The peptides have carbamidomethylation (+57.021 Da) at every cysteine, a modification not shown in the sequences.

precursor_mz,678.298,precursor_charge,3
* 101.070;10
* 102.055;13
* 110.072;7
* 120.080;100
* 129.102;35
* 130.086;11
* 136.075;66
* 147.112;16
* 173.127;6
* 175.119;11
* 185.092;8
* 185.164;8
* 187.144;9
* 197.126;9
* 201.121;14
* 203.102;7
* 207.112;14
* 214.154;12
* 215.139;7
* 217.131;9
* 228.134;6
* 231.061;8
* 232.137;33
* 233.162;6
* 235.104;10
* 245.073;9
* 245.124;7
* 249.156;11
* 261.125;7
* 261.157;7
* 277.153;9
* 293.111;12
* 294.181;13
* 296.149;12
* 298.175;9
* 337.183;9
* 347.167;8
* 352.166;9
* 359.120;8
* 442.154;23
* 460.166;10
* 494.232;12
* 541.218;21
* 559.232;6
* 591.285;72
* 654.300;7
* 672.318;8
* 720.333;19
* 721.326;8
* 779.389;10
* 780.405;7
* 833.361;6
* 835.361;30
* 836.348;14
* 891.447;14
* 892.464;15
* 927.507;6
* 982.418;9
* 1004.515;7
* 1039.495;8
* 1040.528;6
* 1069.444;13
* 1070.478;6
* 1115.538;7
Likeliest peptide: DDQTVLYESFDEPFDGR (0.99)
Elemental formula: C89H125N21O34
Share of listed intensity explained: 59%
Bonds covered: 14 of 16
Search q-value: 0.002
Order not shown by the fragments: Y7-E8
Matched peaks: imm Q = 101.070, imm E = 102.055, imm F = 120.080, imm Y = 136.075, TV-CO internal = 173.127, y1 = 175.119, TV internal = 201.121, b2 = 231.061, y2 = 232.137, LY internal = 277.153, YE internal = 293.111, y5²⁺ = 296.149, y3 = 347.167, b3 = 359.120, b4-H2O = 442.154, b4 = 460.166, y4 = 494.232, b5-H2O = 541.218, b5 = 559.232, y5 = 591.285, b6-H2O = 654.300, b6 = 672.318, y6 = 720.333, y7 = 835.361, y8 = 982.418, y9 = 1069.444

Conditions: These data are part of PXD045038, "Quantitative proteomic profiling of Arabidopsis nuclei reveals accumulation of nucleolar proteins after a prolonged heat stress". Derived from Arabidopsis thaliana. Experimental condition: strain: Col-0; material: seedling nuclei; time: 15-day-old seedlings; medium: MS medium with 1% sucrose; extract: nuclear protein extract. Cleavage enzyme: trypsin. Measured on Q Exactive Plus.